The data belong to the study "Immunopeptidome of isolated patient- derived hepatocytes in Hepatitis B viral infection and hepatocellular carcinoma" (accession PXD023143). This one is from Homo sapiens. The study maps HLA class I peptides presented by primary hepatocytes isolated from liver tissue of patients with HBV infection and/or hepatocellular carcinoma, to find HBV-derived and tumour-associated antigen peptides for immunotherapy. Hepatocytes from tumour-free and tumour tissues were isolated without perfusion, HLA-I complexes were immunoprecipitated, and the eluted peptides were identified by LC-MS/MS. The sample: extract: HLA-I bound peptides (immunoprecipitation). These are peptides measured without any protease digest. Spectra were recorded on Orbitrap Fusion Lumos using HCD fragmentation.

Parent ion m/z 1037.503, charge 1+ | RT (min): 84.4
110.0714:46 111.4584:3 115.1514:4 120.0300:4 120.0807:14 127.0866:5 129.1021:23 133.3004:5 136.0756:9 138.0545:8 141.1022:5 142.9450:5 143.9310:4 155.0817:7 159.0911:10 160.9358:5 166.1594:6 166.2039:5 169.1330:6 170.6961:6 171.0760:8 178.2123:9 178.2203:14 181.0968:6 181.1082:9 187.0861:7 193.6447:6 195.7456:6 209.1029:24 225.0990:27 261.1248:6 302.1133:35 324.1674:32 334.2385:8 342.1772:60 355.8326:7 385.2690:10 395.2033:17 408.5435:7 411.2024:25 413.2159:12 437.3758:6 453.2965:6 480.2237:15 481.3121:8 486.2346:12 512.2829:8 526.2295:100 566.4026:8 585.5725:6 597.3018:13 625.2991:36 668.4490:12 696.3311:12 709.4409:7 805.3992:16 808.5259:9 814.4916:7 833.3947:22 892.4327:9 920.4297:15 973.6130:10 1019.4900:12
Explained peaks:
342.18	y3
413.22	y4
512.28	y5
411.20	b3
526.23	b4
625.30	b5
696.33	b6
833.39	b7
920.43	b8
324.17	y3-H2O
395.20	y4-H2O
597.30	a5
805.40	a7
892.43	a8
1019.49	parent-H2O
181.11	internal AH-CO
209.10	internal AH
225.10	internal HS
302.11	internal WD
110.07	Imm-H
159.09	Imm-W
Peptide call: [Gln->pyro-Glu]-QLWDVAHSV, almost certain, 99%
Chemical formula: C48H68N12O14
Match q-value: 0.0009
Species: Homo sapiens
Precursor neutral mass: 1036.496 Da
Order not fixed by the main ion series: Q1-W3